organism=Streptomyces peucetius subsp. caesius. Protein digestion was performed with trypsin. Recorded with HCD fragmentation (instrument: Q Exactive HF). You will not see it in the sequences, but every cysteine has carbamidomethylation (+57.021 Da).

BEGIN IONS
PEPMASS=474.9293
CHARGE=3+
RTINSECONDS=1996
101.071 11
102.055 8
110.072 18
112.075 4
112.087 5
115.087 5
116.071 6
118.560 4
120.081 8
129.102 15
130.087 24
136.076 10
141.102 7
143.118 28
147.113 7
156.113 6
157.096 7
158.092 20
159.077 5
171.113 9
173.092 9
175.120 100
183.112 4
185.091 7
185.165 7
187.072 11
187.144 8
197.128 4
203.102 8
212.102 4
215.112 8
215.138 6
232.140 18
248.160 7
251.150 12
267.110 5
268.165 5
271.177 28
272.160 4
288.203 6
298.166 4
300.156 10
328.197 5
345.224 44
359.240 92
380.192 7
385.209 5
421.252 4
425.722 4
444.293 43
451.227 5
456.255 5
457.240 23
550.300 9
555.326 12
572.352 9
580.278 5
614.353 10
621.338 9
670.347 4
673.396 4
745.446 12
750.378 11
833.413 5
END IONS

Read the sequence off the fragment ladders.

The precursor appears at m/z 474.9293 with charge 3+; its neutral mass is 1421.766 Da.

y series (read from the C-terminus; start 19.018, water plus a proton):
y1 175.120: +156.102 = R
y2 232.140: +57.020 = G
y3 345.224: +113.084 = L/I
y4 444.293: +99.069 = V
y5 572.352: +128.059 = Q
y6 673.396: +101.044 = T
Final y -> MH+: 749.38 = a stretch that the mass alone does not identify

b series, read from the N-terminus, starting from a proton (1.007):
b2 171.113: +170.106 = tentatively A + V, or G + L/I, order unknown
b4 421.252: +250.139 = tentatively H + L/I, order unknown
b5 550.300: +129.048 = E
b6 621.338: +71.038 = A
b7 750.378: +129.040 = E

Reading, N- to C-terminus: {170.106}{250.139}EAETQVLGR (unresolved stretches are given as masses). L is written for L/I.

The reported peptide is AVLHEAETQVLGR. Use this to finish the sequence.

- AV: calculated 170.106, observed 170.106
- LH: calculated 250.143, observed 250.139
Calculated mass 1421.763 Da; observed 1421.766 Da.

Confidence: high
Fragment matches: 101.071 [immonium Q] | 102.055 [immonium E] | 110.072 [immonium H] | 112.087 [immonium R-NH3] | 143.118 [a(2)+] | 158.092 [y(1)-NH3+] | 171.113 [b(2)+] | 175.120 [y(1)+] | 215.112 [y(2)-NH3+] | 232.140 [y(2)+] | 251.150 [int. LH] | 267.110 [int. HE] | 328.197 [y(3)-NH3+] | 345.224 [y(3)+] | 380.192 [int. LHE] | 421.252 [b(4)+] | 444.293 [y(4)+] | 451.227 [int. LHEA] | 550.300 [b(5)+] | 555.326 [y(5)-NH3+] | 572.352 [y(5)+] | 621.338 [b(6)+] | 673.396 [y(6)+] | 750.378 [b(7)+] | 833.413 [b(8)-H2O+]